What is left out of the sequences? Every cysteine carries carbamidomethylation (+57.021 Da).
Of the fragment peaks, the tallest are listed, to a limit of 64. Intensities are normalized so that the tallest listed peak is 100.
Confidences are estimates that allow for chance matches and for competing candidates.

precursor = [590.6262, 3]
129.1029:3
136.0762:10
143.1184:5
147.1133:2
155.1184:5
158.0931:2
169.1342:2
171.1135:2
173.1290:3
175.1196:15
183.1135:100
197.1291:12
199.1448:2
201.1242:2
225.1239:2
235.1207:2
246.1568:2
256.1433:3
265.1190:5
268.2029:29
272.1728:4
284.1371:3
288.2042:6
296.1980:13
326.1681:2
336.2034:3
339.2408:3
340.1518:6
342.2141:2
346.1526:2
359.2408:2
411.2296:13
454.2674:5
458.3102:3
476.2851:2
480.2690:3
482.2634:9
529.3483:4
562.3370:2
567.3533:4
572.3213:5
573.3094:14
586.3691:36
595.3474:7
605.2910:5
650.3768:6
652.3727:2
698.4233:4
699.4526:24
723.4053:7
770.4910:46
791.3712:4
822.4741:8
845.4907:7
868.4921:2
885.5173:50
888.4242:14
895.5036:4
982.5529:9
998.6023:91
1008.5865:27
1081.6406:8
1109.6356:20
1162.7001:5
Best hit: TPDLVVCDGYGLAHPR
Certainty: likely, 65%
Measured neutral mass: 1768.857 Da
Peak assignments:
129.1029:3 [?]
136.0762:10 [imm. Y]
143.1184:5 [?]
147.1133:2 [?]
155.1184:5 [?]
158.0931:2 [y1-NH3]
169.1342:2 [?]
171.1135:2 [a2]
173.1290:3 [?]
175.1196:15 [y1]
183.1135:100 [?]
197.1291:12 [?]
199.1448:2 [?]
201.1242:2 [?]
225.1239:2 [?]
235.1207:2 [?]
246.1568:2 [?]
256.1433:3 [?]
265.1190:5 [?]
268.2029:29 [?]
272.1728:4 [y2]
284.1371:3 [?]
288.2042:6 [?]
296.1980:13 [?]
326.1681:2 [?]
336.2034:3 [?]
339.2408:3 [?]
340.1518:6 [?]
342.2141:2 [?]
346.1526:2 [?]
359.2408:2 [?]
411.2296:13 [?]
454.2674:5 [?]
458.3102:3 [?]
476.2851:2 [?]
480.2690:3 [y4]
482.2634:9 [?]
529.3483:4 [?]
562.3370:2 [?]
567.3533:4 [?]
572.3213:5 [?]
573.3094:14 [?]
586.3691:36 [?]
595.3474:7 [?]
605.2910:5 [?]
650.3768:6 [y6]
652.3727:2 [?]
698.4233:4 [?]
699.4526:24 [?]
723.4053:7 [?]
770.4910:46 [?]
791.3712:4 [?]
822.4741:8 [?]
845.4907:7 [?]
868.4921:2 [?]
885.5173:50 [?]
888.4242:14 [?]
895.5036:4 [?]
982.5529:9 [?]
998.6023:91 [?]
1008.5865:27 [?]
1081.6406:8 [?]
1109.6356:20 [?]
1162.7001:5 [?]

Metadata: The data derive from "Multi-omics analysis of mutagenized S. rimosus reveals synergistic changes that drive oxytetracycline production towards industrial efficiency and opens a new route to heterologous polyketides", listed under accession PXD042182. The sample analysed here came from Streptomyces rimosus subsp. rimosus. Recorded for this sample: material: cells. For digestion, trypsin was used. Spectra from Q Exactive HF. Note that fragments of known charge are reported as if singly charged.